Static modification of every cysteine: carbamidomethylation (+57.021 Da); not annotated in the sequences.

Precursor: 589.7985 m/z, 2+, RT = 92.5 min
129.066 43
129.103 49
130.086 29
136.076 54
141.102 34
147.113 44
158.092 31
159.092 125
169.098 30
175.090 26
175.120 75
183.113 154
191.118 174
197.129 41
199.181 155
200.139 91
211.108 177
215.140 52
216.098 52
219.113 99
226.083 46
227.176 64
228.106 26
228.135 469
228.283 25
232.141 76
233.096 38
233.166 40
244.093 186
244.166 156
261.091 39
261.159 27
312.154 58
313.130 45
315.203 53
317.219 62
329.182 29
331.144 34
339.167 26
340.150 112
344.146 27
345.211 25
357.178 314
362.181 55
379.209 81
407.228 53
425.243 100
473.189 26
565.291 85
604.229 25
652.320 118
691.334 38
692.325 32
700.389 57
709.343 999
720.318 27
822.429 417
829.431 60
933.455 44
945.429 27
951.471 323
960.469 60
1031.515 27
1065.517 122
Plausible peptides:
1) LNEIGSWFGR (90%)
Modified residues: none
Precursor neutral mass: 1177.582 Da
Residues the ladder does not order: none
Interpreted peaks: y1-NH3 = 158.092 | immonium W = 159.092 | y1 = 175.120 | a2 = 200.139 | b2-NH3 = 211.108 | internal-NE-CO = 216.098 | internal-NE-H2O = 226.083 | b2 = 228.135 | y2 = 232.141 | internal-NE = 244.093 | internal-GSW-H2O = 313.130 | a3 = 329.182 | internal-GSW = 331.144 | b3-H2O = 339.167 | b3-NH3 = 340.150 | b3 = 357.178 | y3-NH3 = 362.181 | y3 = 379.209 | y4 = 565.291 | y5 = 652.320 | y6-H2O = 691.334 | y6 = 709.343 | y7 = 822.429 | y8-H2O = 933.455 | y8 = 951.471 | y9 = 1065.517
Another precursor seems to contribute: FAMELDDLPK, charge 2, m/z 589.79; its peaks: y1 = 147.113 | b2 = 219.113 | y2 = 244.166 | y6 = 700.389 | y7 = 829.431 | y8 = 960.469 | y9 = 1031.515

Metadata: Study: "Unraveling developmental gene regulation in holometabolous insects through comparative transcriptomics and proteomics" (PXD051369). Sampled organism(s): Bombyx mori. The peptides come from proteins digested with trypsin. Fragmentation: HCD; instrument: Orbitrap Exploris 480.